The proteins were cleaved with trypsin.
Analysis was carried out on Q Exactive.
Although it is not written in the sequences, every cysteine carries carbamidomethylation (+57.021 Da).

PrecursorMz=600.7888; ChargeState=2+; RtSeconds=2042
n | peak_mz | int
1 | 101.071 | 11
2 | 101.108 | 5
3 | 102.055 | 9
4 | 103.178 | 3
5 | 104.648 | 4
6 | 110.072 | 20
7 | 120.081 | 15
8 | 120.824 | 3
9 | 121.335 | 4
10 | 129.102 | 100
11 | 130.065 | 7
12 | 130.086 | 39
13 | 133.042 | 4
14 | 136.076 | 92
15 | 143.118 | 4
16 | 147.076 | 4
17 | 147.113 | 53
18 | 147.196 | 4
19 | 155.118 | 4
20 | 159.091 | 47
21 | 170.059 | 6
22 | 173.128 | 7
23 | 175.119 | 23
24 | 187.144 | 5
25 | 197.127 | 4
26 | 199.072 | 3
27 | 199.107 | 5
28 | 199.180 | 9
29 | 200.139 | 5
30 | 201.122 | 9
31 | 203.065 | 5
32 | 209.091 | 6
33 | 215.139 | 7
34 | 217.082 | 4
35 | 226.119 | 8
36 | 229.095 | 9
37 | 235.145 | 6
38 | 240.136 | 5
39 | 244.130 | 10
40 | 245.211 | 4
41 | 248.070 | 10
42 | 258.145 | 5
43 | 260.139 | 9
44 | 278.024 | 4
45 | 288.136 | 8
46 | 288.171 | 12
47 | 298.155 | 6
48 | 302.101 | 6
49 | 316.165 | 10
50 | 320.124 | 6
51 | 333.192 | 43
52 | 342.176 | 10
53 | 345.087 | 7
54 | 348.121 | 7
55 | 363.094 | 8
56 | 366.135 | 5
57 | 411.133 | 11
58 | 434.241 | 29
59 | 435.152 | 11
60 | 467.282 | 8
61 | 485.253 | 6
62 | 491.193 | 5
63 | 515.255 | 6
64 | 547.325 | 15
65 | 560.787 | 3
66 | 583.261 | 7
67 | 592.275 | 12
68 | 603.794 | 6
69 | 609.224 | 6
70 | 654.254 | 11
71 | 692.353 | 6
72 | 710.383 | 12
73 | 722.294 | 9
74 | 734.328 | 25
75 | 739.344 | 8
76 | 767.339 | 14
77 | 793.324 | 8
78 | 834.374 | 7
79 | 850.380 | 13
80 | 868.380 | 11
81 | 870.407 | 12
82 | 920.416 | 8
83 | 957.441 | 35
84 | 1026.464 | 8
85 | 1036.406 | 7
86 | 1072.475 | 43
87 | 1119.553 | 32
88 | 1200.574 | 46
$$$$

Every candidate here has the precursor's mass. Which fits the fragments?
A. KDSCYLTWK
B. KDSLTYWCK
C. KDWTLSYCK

Option A. For the b and y ions, the match counts are 13 for A, 5 for B and 4 for C.

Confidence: confident
Marked peaks:
147.11,y1
333.19,y2
434.24,y3
547.33,y4
710.38,y5
870.41,y6
957.44,y7
1072.48,y8
244.13,b2
491.19,b4
654.25,b5
767.34,b6
868.38,b7
129.10,y1-H2O
130.09,y1-NH3
316.17,y2-NH3
226.12,b2-H2O
850.38,b7-H2O
101.11,a1
739.34,a6
592.28,precursor-NH3 2+
1200.57,precursor
187.14,LT-CO internal
197.13,LT-H2O internal
203.07,DS internal
215.14,LT internal
248.07,SC internal
260.14,TW-CO internal
288.14,TW internal
345.09,DSC-H2O internal
363.09,DSC internal
411.13,SCY internal
133.04,Imm-C(cam)
136.08,Imm-Y
159.09,Imm-W